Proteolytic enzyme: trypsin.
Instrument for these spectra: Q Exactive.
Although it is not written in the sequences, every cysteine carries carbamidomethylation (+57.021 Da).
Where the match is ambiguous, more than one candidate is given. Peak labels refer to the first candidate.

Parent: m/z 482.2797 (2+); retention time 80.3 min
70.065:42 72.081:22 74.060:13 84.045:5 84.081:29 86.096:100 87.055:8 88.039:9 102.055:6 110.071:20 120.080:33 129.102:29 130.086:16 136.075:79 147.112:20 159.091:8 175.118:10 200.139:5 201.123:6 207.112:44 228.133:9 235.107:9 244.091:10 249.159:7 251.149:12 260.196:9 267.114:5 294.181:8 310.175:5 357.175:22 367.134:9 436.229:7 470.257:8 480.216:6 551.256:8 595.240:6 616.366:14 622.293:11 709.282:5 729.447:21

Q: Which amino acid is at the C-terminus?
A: Lysine, symbol K.

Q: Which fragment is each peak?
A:
* 147.11 = y1 +K
* 260.20 = y2 +L
* 616.37 = y5 +NEL
* 729.45 = y6 +I
* 235.11 = b2 +AY
* 129.10 = y1-H2O
* 130.09 = y1-NH3
* 207.11 = a2
* 200.14 = IN-CO internal
* 228.13 = IN internal
* 244.09 = NE internal
* 357.18 = INE internal
* 470.26 = INEL internal
* 84.05 = immonium E-H2O
* 84.08 = immonium K-NH3
* 86.10 = immonium L/I
* 87.06 = immonium N
* 102.06 = immonium E
* 136.08 = immonium Y

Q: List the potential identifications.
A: AYINELLK
Probability: 98%
Not ruled out: -

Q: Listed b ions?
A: b2.